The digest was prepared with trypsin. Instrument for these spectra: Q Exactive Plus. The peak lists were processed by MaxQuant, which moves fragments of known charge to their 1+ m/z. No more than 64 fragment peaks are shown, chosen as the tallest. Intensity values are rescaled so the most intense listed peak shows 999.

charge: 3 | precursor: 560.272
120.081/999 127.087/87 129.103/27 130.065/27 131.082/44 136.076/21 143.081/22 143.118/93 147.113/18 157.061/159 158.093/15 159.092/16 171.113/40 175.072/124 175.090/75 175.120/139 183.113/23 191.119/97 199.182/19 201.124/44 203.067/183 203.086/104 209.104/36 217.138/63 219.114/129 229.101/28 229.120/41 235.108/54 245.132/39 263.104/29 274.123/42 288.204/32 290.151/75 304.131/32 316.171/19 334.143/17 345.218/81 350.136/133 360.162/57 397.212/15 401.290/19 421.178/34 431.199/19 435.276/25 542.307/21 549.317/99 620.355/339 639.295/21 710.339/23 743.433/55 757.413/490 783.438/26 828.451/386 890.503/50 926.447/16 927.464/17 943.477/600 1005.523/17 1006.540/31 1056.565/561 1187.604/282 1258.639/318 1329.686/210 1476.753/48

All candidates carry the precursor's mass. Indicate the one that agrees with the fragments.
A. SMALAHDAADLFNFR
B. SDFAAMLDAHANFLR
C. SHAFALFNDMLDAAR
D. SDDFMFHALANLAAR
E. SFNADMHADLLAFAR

SDFAAMLDAHANFLR, candidate B.

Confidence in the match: very high, 99%
Fragment assignments: 175.120 is y1+ | 288.204 is y2+ | 435.276 is y3+ | 549.317 is y4+ | 620.355 is y5+ | 757.413 is y6+ | 828.451 is y7+ | 943.477 is y8+ | 1056.565 is y9+ | 1187.604 is y10+ | 1258.639 is y11+ | 1329.686 is y12+ | 1476.753 is y13+ | 203.067 is b2+ | 350.136 is b3+ | 421.178 is b4+ | 158.093 is y1-NH3+ | 926.447 is y8-NH3+ | 175.072 is a2+ | 143.081 is AA internal | 175.090 is AM-CO internal | 191.119 is FA-CO internal | 201.124 is LD-CO internal | 203.086 is AM internal | 209.104 is AH internal | 217.138 is ML-CO internal | 219.114 is FA internal | 229.120 is LD internal | 235.108 is DF-CO internal | 245.132 is ML internal | 263.104 is DF internal | 274.123 is AAM internal | 290.151 is FAA internal | 316.171 is AML internal | 334.143 is DFA internal | 360.162 is MLD internal | 431.199 is AMLD internal | 120.081 is imm. F